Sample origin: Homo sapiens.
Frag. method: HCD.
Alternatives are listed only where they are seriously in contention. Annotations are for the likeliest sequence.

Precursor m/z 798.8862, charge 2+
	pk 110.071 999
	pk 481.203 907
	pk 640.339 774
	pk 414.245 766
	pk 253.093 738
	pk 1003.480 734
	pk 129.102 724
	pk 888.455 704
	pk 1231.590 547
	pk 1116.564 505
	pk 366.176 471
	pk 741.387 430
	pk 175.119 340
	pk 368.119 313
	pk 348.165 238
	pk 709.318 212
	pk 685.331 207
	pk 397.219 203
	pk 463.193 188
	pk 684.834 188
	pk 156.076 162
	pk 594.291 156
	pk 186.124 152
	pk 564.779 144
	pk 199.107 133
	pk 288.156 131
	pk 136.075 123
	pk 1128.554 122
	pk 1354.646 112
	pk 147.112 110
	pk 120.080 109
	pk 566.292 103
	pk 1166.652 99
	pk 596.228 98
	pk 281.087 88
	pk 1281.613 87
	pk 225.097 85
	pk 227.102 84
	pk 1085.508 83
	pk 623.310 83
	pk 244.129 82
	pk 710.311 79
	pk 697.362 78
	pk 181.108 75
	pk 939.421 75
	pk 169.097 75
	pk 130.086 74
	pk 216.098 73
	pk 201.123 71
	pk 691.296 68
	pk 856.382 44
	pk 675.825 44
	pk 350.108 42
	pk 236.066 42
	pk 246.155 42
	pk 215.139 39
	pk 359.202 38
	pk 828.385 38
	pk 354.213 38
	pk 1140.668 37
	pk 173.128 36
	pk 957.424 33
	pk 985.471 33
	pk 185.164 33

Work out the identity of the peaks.
mz,ion
110.071,imm. H
120.080,imm. F
169.097,internal PA
175.119,y1
199.107,internal TP
201.123,a2
225.097,internal DH-CO
227.102,internal PE
246.155,y2
253.093,internal DH
348.165,b3-H2O
366.176,b3
368.119,internal DHD
397.219,y4-NH3
414.245,y4
463.193,b4-H2O
481.203,b4
566.292,a5
594.291,b5
623.310,y6-NH3
640.339,y6
675.825,y12-H2O²⁺
684.834,y12²⁺
685.331,y12²⁺ iso1
691.296,b6-H2O
709.318,b6
741.387,y7
828.385,a7
856.382,b7
888.455,y8
939.421,b8-H2O
957.424,b8
985.471,y9-H2O
1003.480,y9
1116.564,y10
1231.590,y11

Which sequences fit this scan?
LDHDLDFTPEPAAR - high, 99%

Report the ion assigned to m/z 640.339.
Peak at m/z 640.339, assigned y6: the last 6 residues (PEPAAR), charge 1+.

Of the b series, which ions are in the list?
b3, b4, b5, b6, b7 and b8.

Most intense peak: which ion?
The annotation at m/z 110.071 is imm. H, which stands for the immonium ion of histidine.